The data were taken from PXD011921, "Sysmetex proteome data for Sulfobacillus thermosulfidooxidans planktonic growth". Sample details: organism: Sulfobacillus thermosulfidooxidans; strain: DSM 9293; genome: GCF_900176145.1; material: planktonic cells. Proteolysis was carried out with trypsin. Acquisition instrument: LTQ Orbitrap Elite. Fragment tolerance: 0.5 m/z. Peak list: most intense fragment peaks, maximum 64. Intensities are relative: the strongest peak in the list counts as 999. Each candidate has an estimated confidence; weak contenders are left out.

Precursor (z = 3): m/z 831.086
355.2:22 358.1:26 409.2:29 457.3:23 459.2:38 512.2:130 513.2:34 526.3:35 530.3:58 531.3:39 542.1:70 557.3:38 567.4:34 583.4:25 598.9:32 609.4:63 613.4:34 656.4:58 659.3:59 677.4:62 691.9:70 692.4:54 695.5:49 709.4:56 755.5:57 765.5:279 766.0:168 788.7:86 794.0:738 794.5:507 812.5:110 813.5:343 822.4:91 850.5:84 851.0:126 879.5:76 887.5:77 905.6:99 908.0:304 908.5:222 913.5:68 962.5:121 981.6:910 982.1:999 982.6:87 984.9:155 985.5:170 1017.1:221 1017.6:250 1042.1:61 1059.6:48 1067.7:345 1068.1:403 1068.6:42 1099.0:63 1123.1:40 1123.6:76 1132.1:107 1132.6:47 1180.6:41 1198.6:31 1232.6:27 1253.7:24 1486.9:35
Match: DLETAFDLGFADLPVLVDGDGRR [0.99]
Modifications: none
Molecular formula: C110H171N29O37
Neutral mass: 2490.236 Da
Residues the ladder does not order: D1-L2, D7-L8, L13-R23
Fragment matches:
355.2 22 unassigned
358.1 26 b3
409.2 29 unassigned
457.3 23 unassigned
459.2 38 b4
512.2 130 b5-H2O
513.2 34 b5-H2O iso1
526.3 35 unassigned
530.3 58 b5
531.3 39 unassigned
542.1 70 unassigned
557.3 38 unassigned
567.4 34 unassigned
583.4 25 unassigned
598.9 32 y11 2+
609.4 63 unassigned
613.4 34 unassigned
656.4 58 y12 2+
659.3 59 b6-H2O
677.4 62 b6
691.9 70 y13 2+
692.4 54 unassigned
695.5 49 unassigned
709.4 56 unassigned
755.5 57 unassigned
765.5 279 y14 2+
766.0 168 unassigned
788.7 86 unassigned
794.0 738 y15 2+
794.5 507 unassigned
812.5 110 unassigned
813.5 343 unassigned
822.4 91 unassigned
850.5 84 y16 2+ or b16-H2O 2+
851.0 126 unassigned
879.5 76 unassigned
887.5 77 unassigned
905.6 99 b8
908.0 304 y17 2+
908.5 222 unassigned
913.5 68 unassigned
962.5 121 b9
981.6 910 y18 2+
982.1 999 unassigned
982.6 87 unassigned
984.9 155 unassigned
985.5 170 unassigned
1017.1 221 y19 2+
1017.6 250 unassigned
1042.1 61 unassigned
1059.6 48 unassigned
1067.7 345 y20 2+
1068.1 403 unassigned
1068.6 42 unassigned
1099.0 63 unassigned
1123.1 40 unassigned
1123.6 76 unassigned
1132.1 107 y21 2+
1132.6 47 unassigned
1180.6 41 b11
1198.6 31 unassigned
1232.6 27 unassigned
1253.7 24 unassigned
1486.9 35 unassigned